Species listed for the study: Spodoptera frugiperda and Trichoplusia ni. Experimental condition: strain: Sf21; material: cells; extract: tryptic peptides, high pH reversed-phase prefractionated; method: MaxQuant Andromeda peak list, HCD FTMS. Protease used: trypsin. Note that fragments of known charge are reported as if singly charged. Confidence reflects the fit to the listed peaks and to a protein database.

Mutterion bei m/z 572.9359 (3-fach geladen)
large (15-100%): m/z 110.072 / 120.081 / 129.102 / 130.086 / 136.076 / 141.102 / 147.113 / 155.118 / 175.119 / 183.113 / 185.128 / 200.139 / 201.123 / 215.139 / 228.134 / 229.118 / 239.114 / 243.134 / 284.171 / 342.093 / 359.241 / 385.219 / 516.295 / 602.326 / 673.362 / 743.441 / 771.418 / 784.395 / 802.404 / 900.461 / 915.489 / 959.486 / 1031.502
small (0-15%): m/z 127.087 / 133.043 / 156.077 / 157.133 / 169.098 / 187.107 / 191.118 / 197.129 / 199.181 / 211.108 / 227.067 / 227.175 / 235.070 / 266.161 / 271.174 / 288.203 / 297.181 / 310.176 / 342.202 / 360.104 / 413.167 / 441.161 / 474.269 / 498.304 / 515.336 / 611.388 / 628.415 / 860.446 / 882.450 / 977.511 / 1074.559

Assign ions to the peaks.
110.072 -> immonium H | 129.102 -> y1-H2O | 130.086 -> y1-NH3 | 133.043 -> immonium C(cam) | 147.113 -> y1 | 200.139 -> a2 | 211.108 -> b2-NH3 | 228.134 -> b2 | 266.161 -> y2-H2O | 284.171 -> y2 | 342.093 -> internal-EDD-H2O | 360.104 -> internal-EDD | 385.219 -> y3 | 498.304 -> y4 | 611.388 -> y5 | 771.418 -> y6 | 882.450 -> y7-H2O | 900.461 -> y7 | 1031.502 -> y8

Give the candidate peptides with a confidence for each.
NLEDDVMEC[Carbamidomethyl]LITHK
ID confidence: firm, 99%
Competing matches: n/a